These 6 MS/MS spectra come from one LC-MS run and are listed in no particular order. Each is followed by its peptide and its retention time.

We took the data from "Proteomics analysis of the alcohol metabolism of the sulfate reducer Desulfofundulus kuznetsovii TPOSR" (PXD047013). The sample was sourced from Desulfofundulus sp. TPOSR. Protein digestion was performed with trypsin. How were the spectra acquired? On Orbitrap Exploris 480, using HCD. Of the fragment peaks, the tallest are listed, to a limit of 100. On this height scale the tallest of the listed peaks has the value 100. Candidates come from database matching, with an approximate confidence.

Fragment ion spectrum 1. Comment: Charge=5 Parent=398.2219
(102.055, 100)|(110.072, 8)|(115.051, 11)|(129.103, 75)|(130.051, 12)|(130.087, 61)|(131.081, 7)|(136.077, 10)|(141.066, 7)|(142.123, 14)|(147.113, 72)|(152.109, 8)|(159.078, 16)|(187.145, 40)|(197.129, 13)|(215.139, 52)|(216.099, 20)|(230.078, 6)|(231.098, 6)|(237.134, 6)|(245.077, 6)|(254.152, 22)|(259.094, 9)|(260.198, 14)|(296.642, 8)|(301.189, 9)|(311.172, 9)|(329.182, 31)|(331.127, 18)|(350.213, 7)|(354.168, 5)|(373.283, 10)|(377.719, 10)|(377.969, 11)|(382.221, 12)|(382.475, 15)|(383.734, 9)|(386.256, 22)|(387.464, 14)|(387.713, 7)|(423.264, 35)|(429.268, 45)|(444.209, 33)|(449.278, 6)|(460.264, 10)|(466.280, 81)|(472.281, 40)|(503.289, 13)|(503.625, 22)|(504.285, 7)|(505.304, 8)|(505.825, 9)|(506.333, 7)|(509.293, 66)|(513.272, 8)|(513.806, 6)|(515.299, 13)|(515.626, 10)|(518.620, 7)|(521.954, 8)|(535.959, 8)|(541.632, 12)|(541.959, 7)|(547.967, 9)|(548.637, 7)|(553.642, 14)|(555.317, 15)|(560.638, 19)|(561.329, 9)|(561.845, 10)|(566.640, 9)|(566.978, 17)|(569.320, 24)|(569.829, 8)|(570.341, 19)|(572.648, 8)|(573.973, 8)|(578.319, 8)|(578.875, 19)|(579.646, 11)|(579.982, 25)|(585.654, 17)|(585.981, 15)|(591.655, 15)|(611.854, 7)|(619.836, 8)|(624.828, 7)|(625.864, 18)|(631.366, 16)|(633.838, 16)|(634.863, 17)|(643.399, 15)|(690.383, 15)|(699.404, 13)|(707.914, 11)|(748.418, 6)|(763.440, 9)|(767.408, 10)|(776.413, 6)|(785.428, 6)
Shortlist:
* LTGGDEEELRKKEELLK (prob. 99%)
Labelled peaks:
| m/z | ion |
|---|---|
| 102.055 | Imm-E |
| 129.103 | y1-H2O |
| 130.087 | y1-NH3 |
| 147.113 | y1 |
| 187.145 | y3^2 |
| 197.129 | b2-H2O |
| 215.139 | b2 |
| 216.099 | int. TGG |
| 230.078 | int. GGD |
| 254.152 | b3-H2O |
| 260.198 | y2 |
| 301.189 | a4 |
| 311.172 | b4-H2O |
| 329.182 | b4 |
| 331.127 | int. TGGD |
| 373.283 | y3 |
| 386.256 | y9^3 |
| 429.268 | y10^3 |
| 444.209 | b5 |
| 472.281 | y11^3 |
| 515.299 | y12^3 |
| 553.642 | y13^3 |
| 572.648 | y14^3 |
| 578.875 | y9^2 |
| 591.655 | y15^3 |
| 631.366 | y5 |
| 643.399 | y10^2 |
| 699.404 | y11-NH3^2 |
| 707.914 | y11^2 |
| 763.440 | y12-H2O^2 |
RT: 18.3 min

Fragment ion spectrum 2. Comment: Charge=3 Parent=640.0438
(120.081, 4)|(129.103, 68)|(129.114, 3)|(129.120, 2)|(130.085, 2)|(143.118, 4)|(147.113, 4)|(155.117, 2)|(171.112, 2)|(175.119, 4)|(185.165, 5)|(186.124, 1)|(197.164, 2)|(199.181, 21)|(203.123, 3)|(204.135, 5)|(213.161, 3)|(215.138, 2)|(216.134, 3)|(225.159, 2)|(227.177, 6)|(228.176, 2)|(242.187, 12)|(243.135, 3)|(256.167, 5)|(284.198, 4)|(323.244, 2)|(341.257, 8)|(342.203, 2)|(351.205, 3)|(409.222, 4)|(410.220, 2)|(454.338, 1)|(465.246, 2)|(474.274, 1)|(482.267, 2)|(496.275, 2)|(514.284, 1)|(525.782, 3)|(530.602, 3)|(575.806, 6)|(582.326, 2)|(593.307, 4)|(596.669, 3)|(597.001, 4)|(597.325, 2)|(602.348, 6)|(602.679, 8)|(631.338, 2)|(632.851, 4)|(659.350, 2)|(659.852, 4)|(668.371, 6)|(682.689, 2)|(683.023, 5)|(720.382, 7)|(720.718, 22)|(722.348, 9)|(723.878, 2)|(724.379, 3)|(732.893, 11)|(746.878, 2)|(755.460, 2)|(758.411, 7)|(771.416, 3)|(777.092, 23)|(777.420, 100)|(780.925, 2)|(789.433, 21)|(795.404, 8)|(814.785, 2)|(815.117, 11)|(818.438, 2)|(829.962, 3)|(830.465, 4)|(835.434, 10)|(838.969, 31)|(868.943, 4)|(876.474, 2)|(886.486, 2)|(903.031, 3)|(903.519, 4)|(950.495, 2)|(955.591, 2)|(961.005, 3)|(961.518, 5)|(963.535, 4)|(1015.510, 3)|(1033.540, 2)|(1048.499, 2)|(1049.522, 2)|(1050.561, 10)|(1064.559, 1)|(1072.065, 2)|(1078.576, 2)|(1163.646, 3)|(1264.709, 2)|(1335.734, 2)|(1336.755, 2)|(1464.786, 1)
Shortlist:
* LKVLEATLSKIEQNFGK (prob. 99%)
Labelled peaks:
| m/z | ion |
|---|---|
| 120.081 | Imm-F |
| 129.103 | y1-H2O |
| 130.085 | y1-NH3 |
| 147.113 | y1 |
| 186.124 | y2-H2O |
| 204.135 | y2 |
| 225.159 | b2-NH3 |
| 242.187 | b2 |
| 323.244 | b3-H2O |
| 341.257 | b3 |
| 342.203 | int. VLE |
| 351.205 | y3 |
| 454.338 | b4 |
| 465.246 | y4 |
| 482.267 | y8^2 |
| 525.782 | y9^2 |
| 582.326 | y10^2 |
| 593.307 | y5 |
| 602.348 | y16^3 |
| 602.679 | y16^3 M+1 |
| 632.851 | y11^2 |
| 659.852 | y12-NH3^2 |
| 668.371 | y12^2 |
| 722.348 | y6 |
| 723.878 | y13-H2O^2 |
| 724.379 | y13-NH3^2 |
| 732.893 | y13^2 |
| 755.460 | b7 |
| 780.925 | y14-NH3^2 |
| 789.433 | y14^2 |
| 829.962 | y15-H2O^2 |
| 830.465 | y15-NH3^2 |
| 835.434 | y7 |
| 838.969 | y15^2 |
| 955.591 | b9 |
| 963.535 | y8 |
| 1033.540 | y9-NH3 |
| 1050.561 | y9 |
| 1163.646 | y10 |
| 1264.709 | y11 |
| 1335.734 | y12 |
| 1464.786 | y13 |
RT: 38.4 min

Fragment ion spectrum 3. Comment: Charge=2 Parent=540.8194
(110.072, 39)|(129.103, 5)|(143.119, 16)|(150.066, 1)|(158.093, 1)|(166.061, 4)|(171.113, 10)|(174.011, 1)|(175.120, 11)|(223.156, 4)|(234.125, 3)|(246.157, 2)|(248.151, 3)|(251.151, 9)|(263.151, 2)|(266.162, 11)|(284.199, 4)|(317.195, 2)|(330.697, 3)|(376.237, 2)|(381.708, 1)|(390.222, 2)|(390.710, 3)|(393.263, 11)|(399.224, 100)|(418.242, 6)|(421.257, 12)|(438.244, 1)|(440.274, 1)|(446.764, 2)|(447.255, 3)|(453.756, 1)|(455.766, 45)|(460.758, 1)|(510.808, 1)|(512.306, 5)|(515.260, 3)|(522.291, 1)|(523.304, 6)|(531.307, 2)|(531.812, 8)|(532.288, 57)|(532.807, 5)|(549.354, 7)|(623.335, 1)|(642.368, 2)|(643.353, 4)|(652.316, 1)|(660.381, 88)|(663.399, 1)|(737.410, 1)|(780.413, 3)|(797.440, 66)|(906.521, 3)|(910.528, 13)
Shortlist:
* GIIHKNTAAR (prob. 99%)
Labelled peaks:
| m/z | ion |
|---|---|
| 110.072 | Imm-H |
| 143.119 | a2 |
| 158.093 | y1-NH3 |
| 171.113 | b2 |
| 175.120 | y1 |
| 223.156 | int. IH-CO |
| 246.157 | y2 |
| 251.151 | int. IH |
| 266.162 | int. HK |
| 284.199 | b3 |
| 317.195 | y3 |
| 330.697 | y6^2 |
| 390.222 | y7-H2O^2 |
| 390.710 | y7-NH3^2 |
| 393.263 | a4 |
| 399.224 | y7^2 |
| 418.242 | y4 |
| 421.257 | b4 |
| 446.764 | y8-H2O^2 |
| 447.255 | y8-NH3^2 |
| 455.766 | y8^2 |
| 512.306 | y9^2 |
| 515.260 | y5-NH3 |
| 531.812 | parent-H2O^2 |
| 532.288 | y5 |
| 549.354 | b5 |
| 642.368 | y6-H2O |
| 643.353 | y6-NH3 |
| 660.381 | y6 |
| 663.399 | b6 |
| 780.413 | y7-NH3 |
| 797.440 | y7 |
| 906.521 | b9 |
| 910.528 | y8 |
RT: 6.7 min

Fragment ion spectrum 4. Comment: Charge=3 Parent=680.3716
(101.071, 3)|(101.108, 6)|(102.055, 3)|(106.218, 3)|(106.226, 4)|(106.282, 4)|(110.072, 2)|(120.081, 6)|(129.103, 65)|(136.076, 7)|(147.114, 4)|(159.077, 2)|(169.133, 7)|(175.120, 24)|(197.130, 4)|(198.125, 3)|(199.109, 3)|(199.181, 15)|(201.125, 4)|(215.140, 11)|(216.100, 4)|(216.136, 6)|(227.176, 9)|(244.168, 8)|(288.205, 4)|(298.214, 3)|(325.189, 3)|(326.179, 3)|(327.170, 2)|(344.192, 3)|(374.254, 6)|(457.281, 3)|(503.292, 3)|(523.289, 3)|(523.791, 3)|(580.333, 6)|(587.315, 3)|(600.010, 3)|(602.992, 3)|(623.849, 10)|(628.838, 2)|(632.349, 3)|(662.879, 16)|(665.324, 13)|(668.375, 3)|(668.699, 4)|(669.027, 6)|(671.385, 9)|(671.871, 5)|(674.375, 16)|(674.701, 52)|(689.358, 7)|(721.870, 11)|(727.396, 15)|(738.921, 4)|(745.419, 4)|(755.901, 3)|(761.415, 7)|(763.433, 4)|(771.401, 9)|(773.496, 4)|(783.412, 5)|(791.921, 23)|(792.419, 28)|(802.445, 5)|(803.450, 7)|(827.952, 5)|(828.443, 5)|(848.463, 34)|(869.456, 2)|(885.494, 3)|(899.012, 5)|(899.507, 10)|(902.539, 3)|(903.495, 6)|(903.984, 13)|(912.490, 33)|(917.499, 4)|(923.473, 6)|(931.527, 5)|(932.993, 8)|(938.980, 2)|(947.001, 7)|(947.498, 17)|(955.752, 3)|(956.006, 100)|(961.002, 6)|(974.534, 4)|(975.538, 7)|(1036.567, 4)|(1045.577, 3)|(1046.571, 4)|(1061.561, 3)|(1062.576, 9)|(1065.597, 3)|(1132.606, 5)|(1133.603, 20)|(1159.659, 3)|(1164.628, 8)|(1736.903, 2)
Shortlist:
* KSQLEEYLFRIEEAKR (prob. 99%)
Labelled peaks:
| m/z | ion |
|---|---|
| 101.071 | Imm-Q |
| 101.108 | a1 |
| 102.055 | Imm-E |
| 120.081 | Imm-F |
| 136.076 | Imm-Y |
| 175.120 | y1 |
| 198.125 | b2-H2O |
| 199.109 | b2-NH3 |
| 216.100 | int. SQ |
| 216.136 | b2 |
| 326.179 | b3-H2O |
| 327.170 | b3-NH3 |
| 344.192 | b3 |
| 374.254 | y3 |
| 457.281 | b4 |
| 503.292 | y4 |
| 662.879 | y10^2 |
| 674.375 | parent-H2O^3 |
| 674.701 | parent-NH3^3 |
| 727.396 | y11^2 |
| 745.419 | y6 |
| 783.412 | y12-NH3^2 |
| 791.921 | y12^2 |
| 792.419 | y12^2 M+1 |
| 848.463 | y13^2 |
| 903.495 | y14-H2O^2 |
| 903.984 | y14-NH3^2 |
| 912.490 | y14^2 |
| 932.993 | b15^2 |
| 947.001 | y15-H2O^2 |
| 947.498 | y15-NH3^2 |
| 956.006 | y15^2 |
| 1736.903 | b14 |
Further peaks fit a co-eluting peptide: IIASGGVSSLADLR/2 at m/z 679.89, with b2 227.176, y2 288.205, b3 298.214, y7 761.415, y10 974.534, y11 1061.561, y12 1132.606
RT: 29.9 min

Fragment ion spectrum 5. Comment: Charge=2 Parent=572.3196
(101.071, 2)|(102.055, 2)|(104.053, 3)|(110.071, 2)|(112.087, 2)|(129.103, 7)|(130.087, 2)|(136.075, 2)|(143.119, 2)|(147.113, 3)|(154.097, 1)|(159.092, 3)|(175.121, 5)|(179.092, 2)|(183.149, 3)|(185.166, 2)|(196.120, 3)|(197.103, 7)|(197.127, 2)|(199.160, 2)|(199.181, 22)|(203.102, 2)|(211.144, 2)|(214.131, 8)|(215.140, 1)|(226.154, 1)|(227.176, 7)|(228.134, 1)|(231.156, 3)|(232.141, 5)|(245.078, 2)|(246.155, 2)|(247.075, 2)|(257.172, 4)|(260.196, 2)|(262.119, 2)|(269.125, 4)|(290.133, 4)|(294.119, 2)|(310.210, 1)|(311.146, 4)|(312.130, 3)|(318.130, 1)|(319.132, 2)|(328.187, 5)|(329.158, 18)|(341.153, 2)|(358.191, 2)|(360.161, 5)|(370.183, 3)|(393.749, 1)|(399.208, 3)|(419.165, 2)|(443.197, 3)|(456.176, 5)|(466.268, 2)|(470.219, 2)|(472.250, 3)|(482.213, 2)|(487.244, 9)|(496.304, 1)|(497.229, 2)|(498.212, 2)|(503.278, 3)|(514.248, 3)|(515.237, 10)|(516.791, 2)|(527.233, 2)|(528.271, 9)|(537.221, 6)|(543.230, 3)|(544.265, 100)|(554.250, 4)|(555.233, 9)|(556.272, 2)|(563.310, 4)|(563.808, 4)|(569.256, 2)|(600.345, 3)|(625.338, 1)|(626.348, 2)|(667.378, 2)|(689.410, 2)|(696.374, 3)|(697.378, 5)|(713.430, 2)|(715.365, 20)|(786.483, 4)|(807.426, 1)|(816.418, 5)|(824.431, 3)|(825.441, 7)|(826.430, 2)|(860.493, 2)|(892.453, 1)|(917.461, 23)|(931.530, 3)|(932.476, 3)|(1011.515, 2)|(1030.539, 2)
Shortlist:
* LITTPDQDLK (prob. 99%)
Labelled peaks:
| m/z | ion |
|---|---|
| 101.071 | Imm-Q |
| 129.103 | y1-H2O |
| 130.087 | y1-NH3 |
| 147.113 | y1 |
| 199.181 | a2 |
| 227.176 | b2 |
| 260.196 | y2 |
| 310.210 | b3-H2O |
| 358.191 | y6^2 |
| 456.176 | int. PDQD |
| 503.278 | y4 |
| 563.310 | parent-H2O^2 |
| 563.808 | parent-NH3^2 |
| 569.256 | int. PDQDL |
| 715.365 | y6 |
| 816.418 | y7 |
| 917.461 | y8 |
| 1030.539 | y9 |
RT: 19.3 min

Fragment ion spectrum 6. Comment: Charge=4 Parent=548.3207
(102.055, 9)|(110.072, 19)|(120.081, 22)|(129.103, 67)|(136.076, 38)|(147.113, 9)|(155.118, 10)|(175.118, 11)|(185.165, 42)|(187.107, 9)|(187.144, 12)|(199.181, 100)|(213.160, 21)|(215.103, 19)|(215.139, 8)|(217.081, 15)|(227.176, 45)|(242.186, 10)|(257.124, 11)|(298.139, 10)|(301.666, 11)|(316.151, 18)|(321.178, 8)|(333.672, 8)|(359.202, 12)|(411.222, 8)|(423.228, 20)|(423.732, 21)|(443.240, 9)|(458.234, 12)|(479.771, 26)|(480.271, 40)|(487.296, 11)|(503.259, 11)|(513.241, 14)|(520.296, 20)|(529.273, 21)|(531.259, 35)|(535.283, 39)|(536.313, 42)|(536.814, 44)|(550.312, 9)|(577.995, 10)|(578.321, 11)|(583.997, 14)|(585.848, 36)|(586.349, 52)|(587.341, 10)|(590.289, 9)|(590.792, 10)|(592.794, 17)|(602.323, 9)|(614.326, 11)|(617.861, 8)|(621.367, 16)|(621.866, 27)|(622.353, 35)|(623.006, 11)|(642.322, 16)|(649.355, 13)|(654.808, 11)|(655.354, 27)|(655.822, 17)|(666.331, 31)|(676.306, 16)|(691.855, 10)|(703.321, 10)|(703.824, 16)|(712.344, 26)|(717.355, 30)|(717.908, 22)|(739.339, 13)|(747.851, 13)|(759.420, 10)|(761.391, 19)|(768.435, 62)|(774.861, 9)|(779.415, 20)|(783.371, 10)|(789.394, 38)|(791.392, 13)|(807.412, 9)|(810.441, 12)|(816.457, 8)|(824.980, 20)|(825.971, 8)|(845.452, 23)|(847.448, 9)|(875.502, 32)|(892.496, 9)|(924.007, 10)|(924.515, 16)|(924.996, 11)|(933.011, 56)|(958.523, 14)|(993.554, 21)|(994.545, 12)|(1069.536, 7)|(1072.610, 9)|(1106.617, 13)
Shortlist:
* ILVDTLTAEKITILHAHSSK (prob. 99%)
Labelled peaks:
| m/z | ion |
|---|---|
| 102.055 | Imm-E |
| 110.072 | Imm-H |
| 129.103 | y1-H2O |
| 147.113 | y1 |
| 199.181 | a2 |
| 227.176 | b2 |
| 298.139 | int. VDT-H2O |
| 316.151 | int. VDT |
| 321.178 | y3 |
| 333.672 | y6^2 |
| 458.234 | y4 |
| 529.273 | y5 |
| 550.312 | y15^3 |
| 583.997 | y16^3 |
| 617.861 | y11^2 |
| 622.353 | y17^3 |
| 655.354 | y18^3 |
| 666.331 | y6 |
| 717.908 | y13^2 |
| 759.420 | y14-H2O^2 |
| 761.391 | y7-H2O |
| 768.435 | y14^2 |
| 779.415 | y7 |
| 816.457 | y15-NH3^2 |
| 824.980 | y15^2 |
| 875.502 | y16^2 |
| 892.496 | y8 |
| 924.007 | y17-H2O^2 |
| 924.515 | y17-NH3^2 |
| 933.011 | y17^2 |
| 993.554 | y9 |
| 1106.617 | y10 |
Further peaks fit a co-eluting peptide: RPDGSYIKFDENAAVIIKDDKSPR/5 at m/z 547.69, with y1 175.118, y3 359.202, y4 487.296, b5 513.241, y5 602.323, b6 676.306, y6 717.355, b7 789.394, y7 845.452
RT: 27.2 min